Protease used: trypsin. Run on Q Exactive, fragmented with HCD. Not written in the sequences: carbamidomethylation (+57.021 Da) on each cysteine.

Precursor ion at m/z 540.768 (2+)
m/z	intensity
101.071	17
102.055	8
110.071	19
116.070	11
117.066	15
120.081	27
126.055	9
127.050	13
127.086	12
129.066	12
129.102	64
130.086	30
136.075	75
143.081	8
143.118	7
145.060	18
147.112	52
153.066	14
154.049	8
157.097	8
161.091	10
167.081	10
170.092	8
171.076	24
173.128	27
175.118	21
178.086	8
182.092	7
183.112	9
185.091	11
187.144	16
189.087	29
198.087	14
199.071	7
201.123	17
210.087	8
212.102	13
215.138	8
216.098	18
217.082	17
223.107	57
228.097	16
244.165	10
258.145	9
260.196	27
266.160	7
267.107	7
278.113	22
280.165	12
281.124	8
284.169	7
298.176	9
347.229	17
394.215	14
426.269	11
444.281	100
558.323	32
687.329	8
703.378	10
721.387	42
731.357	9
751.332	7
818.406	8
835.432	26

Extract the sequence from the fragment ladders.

The precursor appears at m/z 540.768 with charge 2+; its neutral mass is 1079.521 Da.

y series | from C-terminus | start H2O + H+ (19.018):
y1 147.112: +128.094 = K
y2 260.196: +113.084 = L/I
y3 347.229: +87.033 = S
y4 444.281: +97.052 = P
y5 558.323: +114.042 = N
y6 721.387: +163.064 = Y
y7 835.432: +114.045 = N
Delta mass, final y ion to intact peptide (MH+): 245.10 = perhaps M + N (order unknown)

So far the sequence reads {245.10}NYNPSLK, with masses in place of the unread parts. Leu and Ile weigh the same, so both are written L.

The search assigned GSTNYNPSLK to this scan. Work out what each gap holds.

The gap of 245.10 is GST, calculated 245.101.
The whole peptide comes to 1079.525 Da, against 1079.521 measured.

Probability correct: 99%
Fragment ions:
ion	m/z
a2	117.066
b2-H2O	127.050
y1-H2O	129.102
y1-NH3	130.086
imm(Y)	136.075
b2	145.060
y1	147.112
internal-PS-CO	157.097
internal-ST-CO	161.091
internal-PS-H2O	167.081
internal-ST-H2O	171.076
internal-SL-CO	173.128
internal-SL-H2O	183.112
internal-PS	185.091
internal-ST	189.087
internal-TN-H2O	198.087
internal-SL	201.123
internal-NP	212.102
internal-TN	216.098
b3-H2O	228.097
y2	260.196
internal-NY	278.113
internal-PSL-H2O	280.165
internal-PSL	298.176
y3	347.229
y4-H2O	426.269
y4	444.281
y5	558.323
y6-H2O	703.378
y6	721.387
y7-NH3	818.406
y7	835.432